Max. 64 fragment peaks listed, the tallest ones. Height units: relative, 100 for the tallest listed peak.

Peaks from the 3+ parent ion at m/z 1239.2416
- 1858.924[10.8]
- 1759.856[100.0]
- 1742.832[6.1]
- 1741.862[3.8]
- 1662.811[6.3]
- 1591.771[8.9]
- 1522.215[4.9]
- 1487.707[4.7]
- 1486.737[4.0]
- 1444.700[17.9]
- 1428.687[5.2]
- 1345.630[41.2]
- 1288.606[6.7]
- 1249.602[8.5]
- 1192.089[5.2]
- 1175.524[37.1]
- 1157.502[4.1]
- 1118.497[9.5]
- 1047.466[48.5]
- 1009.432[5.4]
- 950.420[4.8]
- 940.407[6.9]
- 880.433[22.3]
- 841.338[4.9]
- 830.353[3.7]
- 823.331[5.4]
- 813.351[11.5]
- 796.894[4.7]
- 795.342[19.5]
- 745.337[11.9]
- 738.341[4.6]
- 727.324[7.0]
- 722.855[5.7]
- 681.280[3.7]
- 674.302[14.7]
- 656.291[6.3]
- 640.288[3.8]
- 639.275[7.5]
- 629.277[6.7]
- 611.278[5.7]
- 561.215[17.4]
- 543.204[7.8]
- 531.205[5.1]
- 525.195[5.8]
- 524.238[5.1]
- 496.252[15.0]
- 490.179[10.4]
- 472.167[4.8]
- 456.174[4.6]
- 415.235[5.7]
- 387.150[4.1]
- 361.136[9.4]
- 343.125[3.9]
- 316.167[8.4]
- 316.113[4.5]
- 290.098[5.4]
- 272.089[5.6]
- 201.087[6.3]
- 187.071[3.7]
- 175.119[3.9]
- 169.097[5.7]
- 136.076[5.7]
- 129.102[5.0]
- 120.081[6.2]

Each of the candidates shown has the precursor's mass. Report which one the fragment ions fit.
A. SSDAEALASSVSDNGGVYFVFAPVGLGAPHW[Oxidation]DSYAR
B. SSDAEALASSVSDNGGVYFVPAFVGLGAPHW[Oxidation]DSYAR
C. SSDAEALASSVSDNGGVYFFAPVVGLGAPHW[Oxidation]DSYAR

Option B.

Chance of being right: 99%
Explained peaks: {"y1+": 175.119, "y4+": 496.252, "y5+": 611.278, "y6+": 813.351, "y7+": 950.420, "y8+": 1047.466, "y8++": 524.238, "y9+": 1118.497, "y10+": 1175.524, "y11+": 1288.606, "y12+": 1345.630, "y13+": 1444.700, "y13++": 722.855, "y14+": 1591.771, "y15+": 1662.811, "y16+": 1759.856, "y16++": 880.433, "y17+": 1858.924, "b3+": 290.098, "b4+": 361.136, "b5+": 490.179, "b6+": 561.215, "b7+": 674.302, "b8+": 745.337, "y6-H2O+": 795.342, "y16-NH3+": 1742.832, "b3-H2O+": 272.089, "b4-H2O+": 343.125, "b5-H2O+": 472.167, "b6-H2O+": 543.204, "b7-H2O+": 656.291, "b8-H2O+": 727.324, "internal PA": 169.097, "internal DA": 187.071, "internal AE": 201.087, "internal DAE": 316.113, "internal PAF": 316.167, "internal DAEA": 387.150, "internal FVPA": 415.235, "imm F": 120.081, "imm Y": 136.076}